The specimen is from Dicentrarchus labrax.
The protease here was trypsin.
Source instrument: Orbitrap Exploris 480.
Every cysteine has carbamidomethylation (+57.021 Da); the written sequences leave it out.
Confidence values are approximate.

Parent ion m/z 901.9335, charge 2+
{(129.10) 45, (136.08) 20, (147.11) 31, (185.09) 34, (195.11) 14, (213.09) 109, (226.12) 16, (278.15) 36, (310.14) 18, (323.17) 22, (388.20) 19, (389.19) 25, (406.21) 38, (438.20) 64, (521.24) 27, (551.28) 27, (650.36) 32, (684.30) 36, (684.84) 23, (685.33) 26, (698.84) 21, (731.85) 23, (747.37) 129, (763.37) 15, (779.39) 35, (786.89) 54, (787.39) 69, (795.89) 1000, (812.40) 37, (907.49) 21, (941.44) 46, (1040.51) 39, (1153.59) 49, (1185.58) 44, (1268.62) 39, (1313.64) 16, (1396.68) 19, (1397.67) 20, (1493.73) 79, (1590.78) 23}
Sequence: PDPPQDLVEKYDQMK
Probability: 0.99
Alternatives: none found
Mods: none
Monoisotopic mass: 1801.8557 Da
Explained intensity: 90%
Bonds covered: 13 of 14
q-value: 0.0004
Source protein: Apolipoprotein A-II (apoa2, A0A8P4KSP4)
Residues: 23-37
Taxon: Dicentrarchus labrax
Neutral mass: 1801.852 Da
Termini: one end was not made by the enzyme
Annotated peaks:
{(129.10) 45 y(1)-H2O, (136.08) 20 Y immonium, (147.11) 31 y(1), (185.09) 34 a(2), (195.11) 14 int. PP, (213.09) 109 b(2), (226.12) 16 int. PQ, (278.15) 36 y(2), (310.14) 18 b(3), (323.17) 22 int. PPQ, (388.20) 19 y(3)-H2O, (389.19) 25 b(4)-H2O, (406.21) 38 y(3), (438.20) 64 int. DPPQ, (521.24) 27 y(4), (551.28) 27 b(10)-H2O++, (650.36) 32 n/a, (684.30) 36 y(5), (684.84) 23 n/a, (685.33) 26 n/a, (698.84) 21 y(11)++, (731.85) 23 n/a, (747.37) 129 y(12)++, (763.37) 15 b(7), (779.39) 35 n/a, (786.89) 54 y(13)-H2O++, (787.39) 69 y(13)-NH3++, (795.89) 1000 y(13)++, (812.40) 37 y(6), (907.49) 21 n/a, (941.44) 46 y(7), (1040.51) 39 y(8), (1153.59) 49 y(9), (1185.58) 44 n/a, (1268.62) 39 y(10), (1313.64) 16 n/a, (1396.68) 19 y(11), (1397.67) 20 n/a, (1493.73) 79 y(12), (1590.78) 23 y(13)}